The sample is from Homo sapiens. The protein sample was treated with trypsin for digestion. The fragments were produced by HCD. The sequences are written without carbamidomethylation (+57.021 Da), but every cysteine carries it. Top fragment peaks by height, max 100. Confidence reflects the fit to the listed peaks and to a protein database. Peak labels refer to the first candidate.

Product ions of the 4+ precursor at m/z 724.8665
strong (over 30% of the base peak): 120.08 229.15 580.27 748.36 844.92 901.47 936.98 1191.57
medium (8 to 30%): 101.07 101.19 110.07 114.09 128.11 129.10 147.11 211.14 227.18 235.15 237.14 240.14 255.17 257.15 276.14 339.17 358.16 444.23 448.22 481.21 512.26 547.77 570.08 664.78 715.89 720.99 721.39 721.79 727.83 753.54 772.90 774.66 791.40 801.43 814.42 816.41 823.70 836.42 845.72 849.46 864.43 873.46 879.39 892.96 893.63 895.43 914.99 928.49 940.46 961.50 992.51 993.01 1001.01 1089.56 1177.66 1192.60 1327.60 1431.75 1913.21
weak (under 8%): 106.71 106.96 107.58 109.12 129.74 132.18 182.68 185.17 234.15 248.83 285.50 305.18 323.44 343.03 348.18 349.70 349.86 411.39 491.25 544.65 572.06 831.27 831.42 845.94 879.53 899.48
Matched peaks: {"y1 +K": 147.11, "y2 +S": 234.15, "y3 +N": 348.18, "y6 +FRY": 814.42, "y7 +F": 961.50, "y8 +Q": 1089.56, "y12^2": 772.90, "y13^2 +S": 816.41, "y14^2 +G": 844.92, "y15^2 +L": 901.47, "y16^2 +A": 936.98, "y17^2 +Q": 1001.01, "b2 +HV": 237.14, "b4 +ED": 481.21, "b5 +V": 580.27, "b6^2 +P": 339.17, "b7 +A": 748.36, "b8 +F": 895.43, "b8^2": 448.22, "b9^2 +Q": 512.26, "b10^2 +A": 547.77, "y1-H2O": 129.10, "y14-NH3^2": 836.42, "y15-NH3^2": 892.96, "y17-NH3^2": 992.51, "FQ internal": 276.14, "Imm-Q": 101.07, "Imm-H": 110.07, "Imm-F": 120.08, "y17-NH3^2 M+1": 993.01}
Proposed sequence: HVEDVPAFQALGSLNDLQFFRYNSK at M+1
Conf.: strong, 90%
Formula: C132H195N35O39
Theoretical neutral mass: 2894.4351 Da
Explained intensity: 50%
Cleavages seen: 17 of 24
From protein: Zinc-alpha-2-glycoprotein (AZGP1, P25311)
Residues: 40-64
Taxon: Homo sapiens
Precursor neutral mass: 2895.437 Da (M+1 peak)